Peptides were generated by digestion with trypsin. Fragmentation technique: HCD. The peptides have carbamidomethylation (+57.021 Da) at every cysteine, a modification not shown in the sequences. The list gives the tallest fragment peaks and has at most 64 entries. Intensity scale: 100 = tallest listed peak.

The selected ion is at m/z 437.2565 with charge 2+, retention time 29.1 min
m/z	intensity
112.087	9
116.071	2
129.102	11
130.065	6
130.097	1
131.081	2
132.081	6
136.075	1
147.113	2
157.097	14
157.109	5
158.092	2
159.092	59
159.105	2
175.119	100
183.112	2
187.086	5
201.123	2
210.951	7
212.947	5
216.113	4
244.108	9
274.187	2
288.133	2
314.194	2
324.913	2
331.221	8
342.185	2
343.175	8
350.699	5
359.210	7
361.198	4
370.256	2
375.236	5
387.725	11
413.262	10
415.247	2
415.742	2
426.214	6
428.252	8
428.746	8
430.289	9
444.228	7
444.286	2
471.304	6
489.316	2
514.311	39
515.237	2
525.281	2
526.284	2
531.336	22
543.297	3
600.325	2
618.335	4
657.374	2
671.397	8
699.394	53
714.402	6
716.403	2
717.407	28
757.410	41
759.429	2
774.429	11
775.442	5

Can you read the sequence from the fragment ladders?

Given a precursor m/z of 437.2565 and a charge of 2+, the neutral mass equals 872.498 Da.

y series, read from the C-terminus, starting from water plus a proton (19.018):
y1 175.119: +156.101 = R
y2 331.221: +156.102 = R
y3 430.289: +99.068 = V
y4 531.336: +101.047 = T
y5 717.407: +186.071 = W
y6 774.429: +57.022 = G
The whole peptide (MH+) lies 99.08 above the last y ion, matching V

Here is the b series, read from the N-terminus and starting from a proton (1.007):
b? 157.097: +156.090 = a mass that would fit R, or G + V
b? 343.175: +186.078 = W
b? 444.228: +101.053 = T
b? 543.297: +99.069 = V
b? 699.394: +156.097 = R
The gap from the last b ion to the whole peptide (MH+, less water) is 156.10, which corresponds to R

The peptide VGWTVRR is the match, with a theoretical mass of 872.498 Da.

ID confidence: confident, 99%
Peaks accounted for:
R-NH3 immonium: 112.087
a2: 129.102
b2: 157.097
y1-H2O: 157.109
y1-NH3: 158.092
W immonium: 159.092
y1: 175.119
int TV-H2O: 183.112
int TV: 201.123
int GW-CO: 216.113
int GW: 244.108
int WT: 288.133
y2-NH3: 314.194
y2: 331.221
b3: 343.175
y5-NH3(2+): 350.699
y5(2+): 359.210
y6(2+): 387.725
y3-NH3: 413.262
b4-H2O: 426.214
prec-H2O(2+): 428.252
prec-NH3(2+): 428.746
y3: 430.289
b4: 444.228
y4-NH3: 514.311
b5-H2O: 525.281
y4: 531.336
b5: 543.297
a6: 671.397
b6: 699.394
y5: 717.407
y6-NH3: 757.410
y6: 774.429